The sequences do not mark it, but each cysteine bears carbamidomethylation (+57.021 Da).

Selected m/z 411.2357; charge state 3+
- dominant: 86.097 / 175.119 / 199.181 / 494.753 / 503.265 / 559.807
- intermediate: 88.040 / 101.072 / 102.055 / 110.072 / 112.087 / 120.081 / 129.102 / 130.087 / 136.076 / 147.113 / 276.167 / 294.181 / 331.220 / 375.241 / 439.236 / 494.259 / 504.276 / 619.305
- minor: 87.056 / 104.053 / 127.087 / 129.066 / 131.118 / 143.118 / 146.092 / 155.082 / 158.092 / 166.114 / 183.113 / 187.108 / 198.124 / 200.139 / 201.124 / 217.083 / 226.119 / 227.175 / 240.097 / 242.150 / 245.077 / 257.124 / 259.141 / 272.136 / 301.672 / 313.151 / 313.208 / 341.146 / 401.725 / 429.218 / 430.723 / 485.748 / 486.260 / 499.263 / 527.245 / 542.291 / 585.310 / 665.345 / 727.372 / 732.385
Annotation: y1 (175.119), y2 (331.220), y2^2 (166.114), y5^2 (301.672), y7^2 (439.236), y8^2 (503.265), y9^2 (559.807), b2 (227.175), y1-NH3 (158.092), y2-H2O (313.208), y3-NH3 (429.218), y5-NH3 (585.310), y6-NH3 (732.385), y7-NH3^2 (430.723), y8-H2O^2 (494.259), y8-NH3^2 (494.753), a2 (199.181), int(LQ) (242.150), int(QQ) (257.124), int(DR) (272.136), Imm-L/I (86.097), Imm-D (88.040), Imm-Q (101.072), Imm-R-NH3 (112.087), Imm-F (120.081)
Putative peptide: ILQQFGVDRR [0.99]
Mods: none
Molecular formula: C54H90N18O15
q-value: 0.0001
Protein match: ATP-dependent chaperone protein ClpB (clpB, Q1D2Z9)
Position in protein: 59-68
Organism: Myxococcus xanthus

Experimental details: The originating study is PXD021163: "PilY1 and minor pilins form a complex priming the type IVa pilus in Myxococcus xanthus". The sample was obtained from Myxococcus xanthus DK 1622. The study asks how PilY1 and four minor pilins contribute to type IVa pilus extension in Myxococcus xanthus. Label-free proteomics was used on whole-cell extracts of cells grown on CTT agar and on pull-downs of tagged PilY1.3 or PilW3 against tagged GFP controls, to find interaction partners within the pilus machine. Conditions of this sample: strain: DK1622 derivative. Proteolysis was carried out with trypsin. Which instrument? Q Exactive.